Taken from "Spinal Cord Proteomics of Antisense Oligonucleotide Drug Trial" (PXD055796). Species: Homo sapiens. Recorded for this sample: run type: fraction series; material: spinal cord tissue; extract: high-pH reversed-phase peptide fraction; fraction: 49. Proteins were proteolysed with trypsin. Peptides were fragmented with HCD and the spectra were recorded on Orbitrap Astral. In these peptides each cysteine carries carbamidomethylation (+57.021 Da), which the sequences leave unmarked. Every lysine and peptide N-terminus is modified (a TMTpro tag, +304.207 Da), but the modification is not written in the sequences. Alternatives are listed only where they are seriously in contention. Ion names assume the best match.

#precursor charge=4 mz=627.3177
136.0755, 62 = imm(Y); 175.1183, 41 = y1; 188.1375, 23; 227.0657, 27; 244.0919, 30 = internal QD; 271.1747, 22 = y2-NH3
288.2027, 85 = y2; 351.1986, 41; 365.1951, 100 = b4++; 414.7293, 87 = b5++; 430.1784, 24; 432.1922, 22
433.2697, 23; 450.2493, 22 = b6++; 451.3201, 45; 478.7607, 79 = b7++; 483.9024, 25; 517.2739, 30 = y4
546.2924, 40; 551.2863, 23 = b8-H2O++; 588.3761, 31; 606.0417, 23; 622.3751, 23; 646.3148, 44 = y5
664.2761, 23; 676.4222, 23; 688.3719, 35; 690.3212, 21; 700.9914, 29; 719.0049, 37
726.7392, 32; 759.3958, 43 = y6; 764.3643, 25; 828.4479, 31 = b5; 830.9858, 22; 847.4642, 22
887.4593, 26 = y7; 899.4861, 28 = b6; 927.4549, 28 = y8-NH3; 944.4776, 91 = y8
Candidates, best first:
1) HSAEVAGYQDSIGQLENDLR: 0.99
Mods: only the fixed ones
Calculated mass: 2505.2420 Da
Precursor error: -0.1 ppm
Intensity explained: 59%
Stretches of unproven order: H1-E4, Y8-I12, N17-D18